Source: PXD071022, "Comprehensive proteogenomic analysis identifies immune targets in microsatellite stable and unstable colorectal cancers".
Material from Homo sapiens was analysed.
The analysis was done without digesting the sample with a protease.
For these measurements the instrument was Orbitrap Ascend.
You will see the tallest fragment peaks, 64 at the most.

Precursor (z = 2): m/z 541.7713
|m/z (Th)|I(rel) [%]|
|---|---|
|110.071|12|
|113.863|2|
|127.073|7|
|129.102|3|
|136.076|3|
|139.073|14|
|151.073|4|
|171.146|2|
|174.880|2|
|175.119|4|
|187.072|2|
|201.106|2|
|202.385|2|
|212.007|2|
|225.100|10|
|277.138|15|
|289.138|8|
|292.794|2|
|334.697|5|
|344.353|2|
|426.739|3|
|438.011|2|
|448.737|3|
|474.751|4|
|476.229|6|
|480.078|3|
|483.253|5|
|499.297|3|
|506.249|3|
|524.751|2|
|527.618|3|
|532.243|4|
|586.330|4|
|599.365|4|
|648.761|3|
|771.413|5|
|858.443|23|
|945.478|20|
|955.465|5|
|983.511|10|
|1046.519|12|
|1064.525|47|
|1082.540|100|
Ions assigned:
110.071 immonium H
175.119 y1
225.100 b2
499.297 y4
586.330 y5
771.413 y7
858.443 y8
945.478 y9
1082.540 prec
Proposed sequence: HSSNASPINR
Confidence: 0.99
PTMs: none
Chemical formula: C43H71N17O16
From protein: SAFB-like transcription modulator (SLTM, Q9NWH9)
Position in protein: 997-1006
Protein's organism: Homo sapiens
Measured neutral mass: 1081.528 Da
Stretches of unproven order: N4-A5, P7-N9